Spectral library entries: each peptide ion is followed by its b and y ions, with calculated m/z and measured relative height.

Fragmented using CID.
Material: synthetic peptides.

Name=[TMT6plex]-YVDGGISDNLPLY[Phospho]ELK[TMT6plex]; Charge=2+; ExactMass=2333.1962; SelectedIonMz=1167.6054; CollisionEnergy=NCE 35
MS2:
mz=376.28 int=10 [y1]
mz=393.23 int=10 [b1]
mz=489.36 int=9 [y2]
mz=492.30 int=12 [b2]
mz=607.33 int=100 [b3]
mz=618.40 int=7 [y3]
mz=664.35 int=6 [b4]
mz=721.37 int=17 [b5]
mz=807.42 int=2 [y11^2]
mz=834.46 int=25 [b6]
mz=861.43 int=9 [y4]
mz=921.49 int=9 [b7]
mz=974.52 int=5 [y5]
mz=1036.51 int=84 [b8]
mz=1071.57 int=83 [y6]
mz=1150.56 int=20 [b9]
mz=1184.65 int=15 [y7]
mz=1263.64 int=56 [b10]
mz=1298.70 int=64 [y8]
mz=1360.69 int=1 [b11]
mz=1413.72 int=9 [y9]
mz=1473.78 int=6 [b12]
mz=1500.75 int=25 [y10]
mz=1613.84 int=5 [y11]
mz=1670.86 int=4 [y12]
mz=1716.81 int=3 [b13]
mz=1727.88 int=62 [y13]
mz=1842.91 int=7 [y14]
mz=1845.85 int=5 [b14]
mz=1941.98 int=5 [y15]
mz=1958.93 int=8 [b15]
//

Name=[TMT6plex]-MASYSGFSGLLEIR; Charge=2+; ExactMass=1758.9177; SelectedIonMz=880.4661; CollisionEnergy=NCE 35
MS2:
mz=288.20 int=28 [y2]
mz=361.21 int=45 [b1]
mz=394.24 int=3 [y7^2]
mz=417.25 int=7 [y3]
mz=432.25 int=52 [b2]
mz=519.28 int=48 [b3]
mz=530.33 int=10 [y4]
mz=539.80 int=10 [y10^2]
mz=643.41 int=7 [y5]
mz=664.85 int=14 [y12^2]
mz=682.34 int=41 [b4]
mz=700.44 int=48 [y6]
mz=769.38 int=38 [b5]
mz=787.47 int=76 [y7]
mz=826.40 int=52 [b6]
mz=934.54 int=21 [y8]
mz=973.47 int=38 [b7]
mz=991.56 int=55 [y9]
mz=1060.50 int=52 [b8]
mz=1078.59 int=83 [y10]
mz=1117.52 int=52 [b9]
mz=1230.60 int=52 [b10]
mz=1241.65 int=62 [y11]
mz=1328.68 int=100 [y12]
mz=1343.69 int=38 [b11]
mz=1399.72 int=90 [y13]
mz=1472.73 int=100 [b12]
mz=1585.81 int=31 [b13]
//

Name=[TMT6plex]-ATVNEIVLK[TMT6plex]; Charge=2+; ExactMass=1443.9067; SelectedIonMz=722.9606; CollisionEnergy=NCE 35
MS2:
mz=301.21 int=26 [b1]
mz=376.28 int=71 [y1]
mz=402.26 int=39 [b2]
mz=489.36 int=77 [y2]
mz=501.32 int=34 [b3]
mz=588.43 int=75 [y3]
mz=615.37 int=32 [b4]
mz=701.51 int=100 [y4]
mz=744.41 int=79 [b5]
mz=830.55 int=26 [y5]
mz=857.49 int=75 [b6]
mz=944.60 int=67 [y6]
mz=956.56 int=81 [b7]
mz=1043.67 int=27 [y7]
mz=1069.65 int=54 [b8]
mz=1144.71 int=45 [y8]
//

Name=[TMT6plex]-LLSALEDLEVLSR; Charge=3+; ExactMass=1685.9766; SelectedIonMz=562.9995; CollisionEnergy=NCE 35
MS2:
mz=175.12 int=6 [y1]
mz=262.15 int=100 [y2]
mz=358.72 int=15 [y6^2]
mz=375.24 int=64 [y3]
mz=416.23 int=15 [y7^2]
mz=456.34 int=12 [b2]
mz=474.30 int=67 [y4]
mz=480.75 int=6 [y8^2]
mz=537.30 int=45 [y9^2]
mz=543.37 int=36 [b3]
mz=603.35 int=64 [y5]
mz=614.41 int=15 [b4]
mz=716.43 int=12 [y6]
mz=727.49 int=21 [b5]
mz=831.46 int=15 [y7]
mz=856.53 int=9 [b6]
mz=960.50 int=6 [y8]
mz=971.56 int=21 [b7]
//

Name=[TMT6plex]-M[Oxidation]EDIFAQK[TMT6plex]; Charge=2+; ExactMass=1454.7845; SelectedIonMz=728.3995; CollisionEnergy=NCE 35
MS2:
mz=376.28 int=21 [y1]
mz=377.21 int=8 [b1]
mz=504.33 int=19 [y2]
mz=506.25 int=7 [b2]
mz=575.37 int=22 [y3]
mz=621.28 int=42 [b3]
mz=722.44 int=4 [y4]
mz=734.36 int=5 [b4]
mz=835.52 int=100 [y5]
mz=881.43 int=9 [b5]
mz=950.55 int=21 [y6]
mz=952.46 int=8 [b6]
mz=1079.59 int=15 [y7]
mz=1080.52 int=14 [b7]
//

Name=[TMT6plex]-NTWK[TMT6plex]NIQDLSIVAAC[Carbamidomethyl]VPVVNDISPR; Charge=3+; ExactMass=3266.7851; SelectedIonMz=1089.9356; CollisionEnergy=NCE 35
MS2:
mz=344.21 int=1 [b1]
mz=359.20 int=2 [y3]
mz=445.26 int=3 [b2]
mz=472.29 int=9 [y4]
mz=494.80 int=1 [b4^2]
mz=548.31 int=1 [y10^2]
mz=551.82 int=2 [b5^2]
mz=587.31 int=6 [y5]
mz=608.37 int=3 [b6^2]
mz=628.33 int=1 [y11^2]
mz=672.40 int=2 [b7^2]
mz=699.36 int=1 [y13^2]
mz=701.36 int=8 [y6]
mz=729.91 int=38 [b8^2]
mz=748.90 int=16 [y14^2]
mz=786.45 int=20 [b9^2]
mz=800.43 int=9 [y7]
mz=805.44 int=6 [y15^2]
mz=829.97 int=14 [b10^2]
mz=848.96 int=9 [y16^2]
mz=886.51 int=27 [b11^2]
mz=899.49 int=3 [y8]
mz=905.50 int=2 [y17^2]
mz=936.04 int=57 [b12^2]
mz=963.01 int=3 [y18^2]
mz=971.56 int=98 [b13^2]
mz=988.60 int=7 [b4]
mz=996.55 int=100 [y9]
mz=1007.08 int=90 [b14^2]
mz=1027.04 int=10 [y19^2]
mz=1095.62 int=13 [y10]
mz=1102.64 int=1 [b5]
mz=1136.63 int=66 [b16^2]
mz=1140.60 int=3 [y21^2]
mz=1185.16 int=2 [b17^2]
mz=1215.72 int=6 [b6]
mz=1234.69 int=7 [b18^2]
mz=1255.65 int=37 [y11]
mz=1284.22 int=3 [b19^2]
mz=1319.23 int=2 [y22^2]
mz=1326.68 int=33 [y12]
mz=1341.25 int=2 [b20^2]
mz=1343.78 int=3 [b7]
mz=1397.72 int=36 [y13]
mz=1398.76 int=26 [b21^2]
mz=1412.27 int=2 [y23^2]
mz=1455.30 int=14 [b22^2]
mz=1458.81 int=4 [b8]
mz=1462.80 int=4 [y24^2]
mz=1496.79 int=20 [y14]
mz=1498.82 int=11 [b23^2]
mz=1547.34 int=11 [b24^2]
mz=1571.89 int=2 [b9]
mz=1609.87 int=6 [y15]
mz=1658.93 int=4 [b10]
mz=1696.91 int=3 [y16]
mz=1772.01 int=4 [b11]
mz=1809.99 int=4 [y17]
mz=1871.08 int=3 [b12]
mz=1942.12 int=2 [b13]
//

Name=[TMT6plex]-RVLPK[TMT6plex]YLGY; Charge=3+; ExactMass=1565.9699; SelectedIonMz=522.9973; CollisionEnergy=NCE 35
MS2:
mz=182.08 int=24 [y1]
mz=193.64 int=27 [b1^2]
mz=239.10 int=31 [y2]
mz=243.17 int=11 [b2^2]
mz=299.72 int=20 [b3^2]
mz=348.24 int=4 [b4^2]
mz=352.19 int=25 [y3]
mz=386.27 int=11 [b1]
mz=485.34 int=7 [b2]
mz=515.25 int=5 [y4]
mz=526.87 int=15 [b5^2]
mz=591.36 int=4 [y8^2]
mz=598.42 int=9 [b3]
mz=608.40 int=100 [b6^2]
mz=664.94 int=33 [b7^2]
mz=693.46 int=76 [b8^2]
mz=695.48 int=7 [b4]
mz=872.51 int=2 [y5]
mz=969.56 int=7 [y6]
mz=1082.64 int=4 [y7]
//

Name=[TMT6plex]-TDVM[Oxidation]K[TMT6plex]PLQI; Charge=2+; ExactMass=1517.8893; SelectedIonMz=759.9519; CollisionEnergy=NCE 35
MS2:
mz=446.24 int=64 [b2]
mz=470.30 int=14 [y4]
mz=525.31 int=21 [b5^2]
mz=545.31 int=14 [b3]
mz=630.38 int=29 [b7^2]
mz=692.35 int=7 [b4]
mz=694.40 int=100 [b8^2]
mz=827.56 int=14 [y5]
mz=974.59 int=7 [y6]
mz=1049.61 int=14 [b5]
mz=1073.66 int=29 [y7]
//

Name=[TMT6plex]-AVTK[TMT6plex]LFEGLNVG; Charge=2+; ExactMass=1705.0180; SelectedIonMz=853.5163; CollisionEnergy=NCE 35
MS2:
mz=301.21 int=2 [b1]
mz=400.28 int=2 [b2]
mz=501.32 int=2 [b3]
mz=559.87 int=9 [b6^2]
mz=588.30 int=1 [y6]
mz=624.39 int=26 [b7^2]
mz=652.90 int=23 [b8^2]
mz=653.88 int=1 [y10^2]
mz=709.44 int=29 [b9^2]
mz=735.37 int=3 [y7]
mz=766.47 int=100 [b10^2]
mz=816.00 int=69 [b11^2]
mz=858.58 int=2 [b4]
mz=971.67 int=5 [b5]
mz=1118.73 int=5 [b6]
mz=1205.71 int=2 [y9]
mz=1247.78 int=5 [b7]
mz=1304.80 int=2 [b8]
mz=1306.76 int=3 [y10]
mz=1405.83 int=2 [y11]
mz=1417.88 int=3 [b9]
mz=1531.92 int=1 [b10]
//

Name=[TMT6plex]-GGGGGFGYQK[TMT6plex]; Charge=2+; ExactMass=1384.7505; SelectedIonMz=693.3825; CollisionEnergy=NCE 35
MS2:
mz=287.19 int=15 [b1]
mz=344.21 int=20 [b2]
mz=376.28 int=100 [y1]
mz=401.23 int=22 [b3]
mz=458.26 int=24 [b4]
mz=464.76 int=4 [y6^2]
mz=493.27 int=4 [y7^2]
mz=504.33 int=67 [y2]
mz=515.28 int=57 [b5]
mz=521.78 int=7 [y8^2]
mz=550.29 int=6 [y9^2]
mz=662.35 int=98 [b6]
mz=667.40 int=28 [y3]
mz=719.37 int=36 [b7]
mz=724.42 int=92 [y4]
mz=871.49 int=27 [y5]
mz=882.43 int=65 [b8]
mz=928.51 int=27 [y6]
mz=985.53 int=30 [y7]
mz=1010.49 int=90 [b9]
mz=1042.55 int=42 [y8]
mz=1099.57 int=27 [y9]
//

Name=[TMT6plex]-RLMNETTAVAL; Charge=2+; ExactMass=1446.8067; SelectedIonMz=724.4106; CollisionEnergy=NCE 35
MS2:
mz=437.24 int=4 [b5^2]
mz=487.77 int=3 [b6^2]
mz=499.36 int=1 [b2]
mz=538.29 int=16 [b7^2]
mz=573.81 int=83 [b8^2]
mz=575.34 int=2 [y6]
mz=623.34 int=81 [b9^2]
mz=630.40 int=1 [b3]
mz=658.86 int=100 [b10^2]
mz=744.44 int=1 [b4]
mz=873.48 int=3 [b5]
mz=974.53 int=2 [b6]
mz=1075.58 int=2 [b7]
mz=1146.61 int=11 [b8]
mz=1245.68 int=5 [b9]
//

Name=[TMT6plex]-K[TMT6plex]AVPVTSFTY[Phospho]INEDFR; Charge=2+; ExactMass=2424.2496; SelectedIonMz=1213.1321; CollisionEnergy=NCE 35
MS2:
mz=437.21 int=4 [y3]
mz=566.26 int=2 [y4]
mz=587.43 int=40 [b1]
mz=644.91 int=1 [b8^2]
mz=658.47 int=47 [b2]
mz=680.30 int=8 [y5]
mz=686.28 int=2 [y10^2]
mz=757.53 int=100 [b3]
mz=793.38 int=8 [y6]
mz=816.94 int=2 [b10^2]
mz=854.59 int=2 [b4]
mz=873.49 int=1 [b11^2]
mz=884.40 int=1 [y14^2]
mz=930.51 int=2 [b12^2]
mz=953.65 int=21 [b5]
mz=995.03 int=2 [b13^2]
mz=1036.41 int=9 [y7]
mz=1052.54 int=2 [b14^2]
mz=1054.70 int=10 [b6]
mz=1126.08 int=8 [b15^2]
mz=1137.46 int=9 [y8]
mz=1141.73 int=20 [b7]
mz=1284.53 int=8 [y9]
mz=1288.80 int=7 [b8]
mz=1371.56 int=12 [y10]
mz=1389.85 int=5 [b9]
mz=1472.61 int=17 [y11]
mz=1571.68 int=13 [y12]
mz=1632.88 int=7 [b10]
mz=1668.73 int=75 [y13]
mz=1745.96 int=5 [b11]
mz=1767.80 int=11 [y14]
mz=1838.84 int=11 [y15]
mz=1860.01 int=2 [b12]
mz=1989.05 int=6 [b13]
//